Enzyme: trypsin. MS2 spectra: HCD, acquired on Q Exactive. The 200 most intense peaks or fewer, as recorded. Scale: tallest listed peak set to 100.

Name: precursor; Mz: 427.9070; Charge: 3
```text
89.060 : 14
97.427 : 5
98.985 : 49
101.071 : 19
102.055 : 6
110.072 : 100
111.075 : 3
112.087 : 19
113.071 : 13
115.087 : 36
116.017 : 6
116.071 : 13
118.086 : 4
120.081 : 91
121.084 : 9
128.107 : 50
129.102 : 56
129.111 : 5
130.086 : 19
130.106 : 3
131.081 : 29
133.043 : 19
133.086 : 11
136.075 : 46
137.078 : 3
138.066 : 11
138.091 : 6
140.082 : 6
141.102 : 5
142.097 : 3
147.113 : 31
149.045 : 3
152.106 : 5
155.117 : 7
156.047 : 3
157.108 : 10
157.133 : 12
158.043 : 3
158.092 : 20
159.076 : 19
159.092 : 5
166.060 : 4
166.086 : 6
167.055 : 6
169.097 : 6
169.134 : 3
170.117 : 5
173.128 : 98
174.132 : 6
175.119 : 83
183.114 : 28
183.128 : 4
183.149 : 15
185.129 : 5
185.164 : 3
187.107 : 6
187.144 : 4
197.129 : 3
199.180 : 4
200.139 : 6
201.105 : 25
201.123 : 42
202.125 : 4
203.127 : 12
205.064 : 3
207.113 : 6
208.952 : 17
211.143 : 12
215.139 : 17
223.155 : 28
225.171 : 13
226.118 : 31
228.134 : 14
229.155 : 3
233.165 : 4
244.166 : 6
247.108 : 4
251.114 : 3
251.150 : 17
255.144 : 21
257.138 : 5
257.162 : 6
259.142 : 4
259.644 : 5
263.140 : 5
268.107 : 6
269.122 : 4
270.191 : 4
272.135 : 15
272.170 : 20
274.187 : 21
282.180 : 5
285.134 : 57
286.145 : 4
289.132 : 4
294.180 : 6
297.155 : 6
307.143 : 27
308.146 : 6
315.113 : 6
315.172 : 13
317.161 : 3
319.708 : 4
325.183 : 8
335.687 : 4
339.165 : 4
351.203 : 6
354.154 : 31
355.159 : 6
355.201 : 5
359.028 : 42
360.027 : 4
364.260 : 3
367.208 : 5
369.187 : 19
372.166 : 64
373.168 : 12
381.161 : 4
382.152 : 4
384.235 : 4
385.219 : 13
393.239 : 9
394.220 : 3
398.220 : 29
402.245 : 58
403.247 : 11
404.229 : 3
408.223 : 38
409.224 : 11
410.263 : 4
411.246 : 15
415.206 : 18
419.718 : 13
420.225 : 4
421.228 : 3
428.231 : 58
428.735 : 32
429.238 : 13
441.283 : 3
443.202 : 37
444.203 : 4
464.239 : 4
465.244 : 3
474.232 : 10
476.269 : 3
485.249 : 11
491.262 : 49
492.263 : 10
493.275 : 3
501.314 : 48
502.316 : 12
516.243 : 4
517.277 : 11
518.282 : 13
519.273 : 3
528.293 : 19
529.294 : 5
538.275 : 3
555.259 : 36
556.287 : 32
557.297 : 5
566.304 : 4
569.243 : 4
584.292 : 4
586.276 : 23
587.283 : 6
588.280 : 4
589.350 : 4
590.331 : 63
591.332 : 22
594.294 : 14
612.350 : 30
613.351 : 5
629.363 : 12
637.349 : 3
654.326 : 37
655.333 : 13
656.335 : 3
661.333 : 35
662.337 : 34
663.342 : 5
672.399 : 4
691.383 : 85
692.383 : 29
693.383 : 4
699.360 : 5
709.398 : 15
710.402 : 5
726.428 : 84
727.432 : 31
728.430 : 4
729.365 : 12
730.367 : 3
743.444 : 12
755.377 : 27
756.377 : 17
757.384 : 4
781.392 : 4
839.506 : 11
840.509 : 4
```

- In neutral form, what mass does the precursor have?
  First m/z − 1.00728, then × 3: 1280.699 Da.

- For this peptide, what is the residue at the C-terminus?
  R = arginine.

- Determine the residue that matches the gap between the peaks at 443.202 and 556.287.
  That is a gap of 113.085, so it matches leucine or isoleucine (L/I) (residue mass 113.084).

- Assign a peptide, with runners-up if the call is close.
  #1 ASFHIPQVQVR (very strong)

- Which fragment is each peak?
  101.071  immonium Q
110.072  immonium H
111.075  immonium H isotope
112.087  immonium R-NH3
120.081  immonium F
121.084  immonium F isotope
131.081  a2
157.108  y1-H2O
158.092  y1-NH3
159.076  b2
175.119  y1
257.162  y2-NH3
274.187  y2
354.154  internal SFH-H2O
355.159  internal SFH-H2O isotope
355.201  y6-NH3++
372.166  internal SFH
373.168  internal SFH isotope
384.235  y3-H2O
385.219  y3-NH3
398.220  internal FHI
402.245  y3
403.247  y3 isotope
404.229  y10+++
415.206  a4
443.202  b4
444.203  b4 isotope
485.249  internal SFHI
501.314  y4
502.316  y4 isotope
528.293  a5
529.294  a5 isotope
538.275  b5-H2O
556.287  b5
612.350  y5-NH3
613.351  y5-NH3 isotope
709.398  y6-NH3
710.402  y6-NH3 isotope
726.428  y6
727.432  y6 isotope
728.430  y6 2nd isotope
781.392  b7
839.506  y7
840.509  y7 isotope